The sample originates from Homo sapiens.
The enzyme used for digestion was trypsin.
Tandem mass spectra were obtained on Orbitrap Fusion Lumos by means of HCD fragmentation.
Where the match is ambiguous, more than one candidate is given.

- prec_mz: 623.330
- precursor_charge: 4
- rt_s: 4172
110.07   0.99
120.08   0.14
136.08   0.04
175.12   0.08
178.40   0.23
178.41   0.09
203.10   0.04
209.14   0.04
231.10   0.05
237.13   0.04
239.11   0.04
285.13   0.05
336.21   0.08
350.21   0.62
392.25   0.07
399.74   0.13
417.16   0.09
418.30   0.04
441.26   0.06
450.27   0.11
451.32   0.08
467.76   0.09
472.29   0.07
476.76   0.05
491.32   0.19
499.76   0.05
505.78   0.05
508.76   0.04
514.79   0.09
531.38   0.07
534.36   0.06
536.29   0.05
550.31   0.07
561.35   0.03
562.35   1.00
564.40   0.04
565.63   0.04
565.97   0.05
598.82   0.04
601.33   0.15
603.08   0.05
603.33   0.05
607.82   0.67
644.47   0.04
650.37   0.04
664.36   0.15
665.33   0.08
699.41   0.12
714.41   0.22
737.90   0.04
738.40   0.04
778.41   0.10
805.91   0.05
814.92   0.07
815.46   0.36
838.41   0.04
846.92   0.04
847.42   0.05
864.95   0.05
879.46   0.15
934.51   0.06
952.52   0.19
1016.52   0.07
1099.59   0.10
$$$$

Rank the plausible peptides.
[+304.2071]-SVAHVTEADLFHTIETLM[+15.9949]R 0.99

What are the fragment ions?
y1 175.12, y4 536.29, y5 665.33, y6 778.41, y7 879.46, y8 1016.52, y8 2+ 508.76, y14 2+ 846.92, b1 392.25, b2 491.32, b3 562.35, b4 699.41, b4 2+ 350.21, b5 2+ 399.74, b6 2+ 450.27, b7 2+ 514.79, b8 2+ 550.31, b9 2+ 607.82, b10 2+ 664.36, b11 2+ 737.90, y4-CH4SO 472.29, y5-CH4SO 601.33, y6-CH4SO 714.41, y7-CH4SO 815.46, y8-CH4SO 952.52, y8-CH4SO 2+ 476.76, y8-H2O 2+ 499.76, y9-CH4SO 1099.59, y14-CH4SO 2+ 814.92, b6-H2O 2+ 441.26, b7-H2O 2+ 505.78, b9-H2O 2+ 598.82, a3 534.36, internal TE-CO 203.10, internal HV-CO 209.14, internal TE 231.10, internal HV 237.13, internal HT 239.11, internal FH 285.13, internal TEAD 417.16, immonium H 110.07, immonium F 120.08, b11 2+ M+1 738.40, y14 2+ M+1 847.42

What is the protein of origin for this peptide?
CCR4-NOT transcription complex subunit 1 (CNOT1, A5YKK6), residues 1775 to 1793.

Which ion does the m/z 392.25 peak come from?
The identity of the m/z 392.25 peak is b1: the first residue (S), charge 1+.